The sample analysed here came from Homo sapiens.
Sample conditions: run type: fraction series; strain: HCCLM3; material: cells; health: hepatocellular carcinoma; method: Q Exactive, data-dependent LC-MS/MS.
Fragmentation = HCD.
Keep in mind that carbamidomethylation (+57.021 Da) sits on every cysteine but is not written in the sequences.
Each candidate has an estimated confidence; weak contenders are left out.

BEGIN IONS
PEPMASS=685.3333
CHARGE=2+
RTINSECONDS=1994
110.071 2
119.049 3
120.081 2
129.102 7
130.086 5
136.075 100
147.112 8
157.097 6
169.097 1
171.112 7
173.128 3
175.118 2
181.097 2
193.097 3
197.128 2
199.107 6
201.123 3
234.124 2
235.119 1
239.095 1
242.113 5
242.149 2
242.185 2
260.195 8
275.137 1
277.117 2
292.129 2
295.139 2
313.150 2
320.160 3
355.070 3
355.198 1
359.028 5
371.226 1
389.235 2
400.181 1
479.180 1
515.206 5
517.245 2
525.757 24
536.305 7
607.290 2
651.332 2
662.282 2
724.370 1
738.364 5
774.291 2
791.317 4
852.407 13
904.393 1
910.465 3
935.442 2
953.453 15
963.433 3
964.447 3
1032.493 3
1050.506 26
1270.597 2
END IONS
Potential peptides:
1) VGYPTNSDFELK: 0.99
Elemental formula: C62H92N14O21
Backbone bonds with an ion: 11 of 11
From protein: Prostaglandin reductase 1 (PTGR1, Q14914)
Observed mass: 1368.652 Da
Residues the ladder does not order: none
Peak identities:
mz,ion
136.075,Y immonium
1050.506,y9+
525.757,y9++
953.453,y8+
852.407,y7+
260.195,y2+
147.112,y1+
171.112,int. PT-CO
536.305,y4+
129.102,a2+
157.097,b2+
199.107,int. PT
738.364,y6+
515.206,int. PTNSD
130.086,y1-NH3+
1032.493,y9-H2O+
320.160,b3+
389.235,y3+
295.139,int. PTN-H2O
313.150,int. PTN
120.081,F immonium
935.442,y8-H2O+
651.332,y5+
607.290,y10++
517.245,y9-NH3++
277.117,int. FE
181.097,int. PT-H2O
242.185,y2-H2O+
1270.597,y11+
400.181,int. PTNS
371.226,y3-H2O+